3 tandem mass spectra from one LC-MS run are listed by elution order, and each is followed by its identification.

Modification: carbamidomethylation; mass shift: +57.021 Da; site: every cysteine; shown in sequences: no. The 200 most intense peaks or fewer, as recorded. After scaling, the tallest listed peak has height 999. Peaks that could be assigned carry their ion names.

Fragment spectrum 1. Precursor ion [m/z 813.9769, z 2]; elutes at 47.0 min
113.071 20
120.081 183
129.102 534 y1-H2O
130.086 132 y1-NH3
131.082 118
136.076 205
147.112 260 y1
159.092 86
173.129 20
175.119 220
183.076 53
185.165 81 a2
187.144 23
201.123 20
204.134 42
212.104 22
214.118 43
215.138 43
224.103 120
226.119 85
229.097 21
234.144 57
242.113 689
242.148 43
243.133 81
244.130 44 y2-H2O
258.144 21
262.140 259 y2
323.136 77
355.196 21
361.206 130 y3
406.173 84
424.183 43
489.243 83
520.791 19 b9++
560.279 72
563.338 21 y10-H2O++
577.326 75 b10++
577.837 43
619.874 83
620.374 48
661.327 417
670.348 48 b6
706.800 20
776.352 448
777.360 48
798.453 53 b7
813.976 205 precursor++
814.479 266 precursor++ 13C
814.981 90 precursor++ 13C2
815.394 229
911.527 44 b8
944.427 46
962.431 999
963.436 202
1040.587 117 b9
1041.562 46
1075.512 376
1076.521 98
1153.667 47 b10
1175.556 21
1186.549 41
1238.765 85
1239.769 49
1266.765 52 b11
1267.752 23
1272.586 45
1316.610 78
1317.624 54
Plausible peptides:
1. VLDRGEKIELLVDK 99%
Formula: C72H127N19O23
Precursor error: +2.5 ppm
Backbone bonds with an ion: 8 of 13

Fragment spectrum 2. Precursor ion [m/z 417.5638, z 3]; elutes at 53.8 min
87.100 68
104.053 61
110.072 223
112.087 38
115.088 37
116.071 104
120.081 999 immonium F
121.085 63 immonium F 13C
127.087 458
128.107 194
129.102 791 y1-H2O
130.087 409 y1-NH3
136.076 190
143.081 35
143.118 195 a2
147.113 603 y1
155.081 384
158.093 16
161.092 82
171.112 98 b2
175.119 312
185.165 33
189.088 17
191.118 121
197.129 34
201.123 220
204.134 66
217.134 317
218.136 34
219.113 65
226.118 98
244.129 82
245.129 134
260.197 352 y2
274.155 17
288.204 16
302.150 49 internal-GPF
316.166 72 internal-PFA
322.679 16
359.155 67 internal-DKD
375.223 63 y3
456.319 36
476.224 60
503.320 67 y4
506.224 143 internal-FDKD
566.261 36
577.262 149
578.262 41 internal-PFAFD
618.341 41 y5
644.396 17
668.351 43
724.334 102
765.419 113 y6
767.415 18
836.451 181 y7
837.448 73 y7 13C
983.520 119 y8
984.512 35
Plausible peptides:
1. LGPFAFDKDIK 99%
Formula: C60H91N13O16
Precursor error: -0.9 ppm
Backbone bonds with an ion: 9 of 10

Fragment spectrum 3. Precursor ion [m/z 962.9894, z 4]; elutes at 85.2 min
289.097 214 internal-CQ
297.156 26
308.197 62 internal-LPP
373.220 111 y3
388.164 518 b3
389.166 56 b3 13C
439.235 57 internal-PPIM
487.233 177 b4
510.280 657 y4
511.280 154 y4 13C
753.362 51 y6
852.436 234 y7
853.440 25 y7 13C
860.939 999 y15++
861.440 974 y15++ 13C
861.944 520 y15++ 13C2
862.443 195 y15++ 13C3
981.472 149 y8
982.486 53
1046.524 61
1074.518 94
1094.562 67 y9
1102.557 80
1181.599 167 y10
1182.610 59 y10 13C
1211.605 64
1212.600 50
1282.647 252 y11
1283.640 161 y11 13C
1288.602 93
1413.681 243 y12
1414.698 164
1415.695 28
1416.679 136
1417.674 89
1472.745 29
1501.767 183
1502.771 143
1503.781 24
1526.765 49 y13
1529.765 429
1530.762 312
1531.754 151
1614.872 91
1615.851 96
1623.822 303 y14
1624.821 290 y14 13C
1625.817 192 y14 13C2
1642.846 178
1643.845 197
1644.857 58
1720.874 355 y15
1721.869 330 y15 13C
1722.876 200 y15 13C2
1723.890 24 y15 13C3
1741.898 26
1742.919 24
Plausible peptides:
1. VCQVIGAIVDVRFEDQEGLPPIMTSLEVQDHPTR 90%
Formula: C167H270N46O54S2
Precursor error: +1.2 ppm
Backbone bonds with an ion: 14 of 33

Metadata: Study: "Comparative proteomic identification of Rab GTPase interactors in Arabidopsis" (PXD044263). Taxon: Arabidopsis thaliana. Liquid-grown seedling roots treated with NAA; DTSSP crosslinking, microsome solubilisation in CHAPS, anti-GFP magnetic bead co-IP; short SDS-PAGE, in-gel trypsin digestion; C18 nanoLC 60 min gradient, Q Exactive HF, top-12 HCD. Recorded for this sample: strain: Col-0; material: roots; treatment: naphthyl acetic acid; dose: 5 µM; time: 3 days after treatment (17 days growth); medium: 0.3x Murashige and Skoog, 1% sucrose, liquid; extract: anti-GFP co-immunoprecipitation of crosslinked microsomes. Enzyme: trypsin.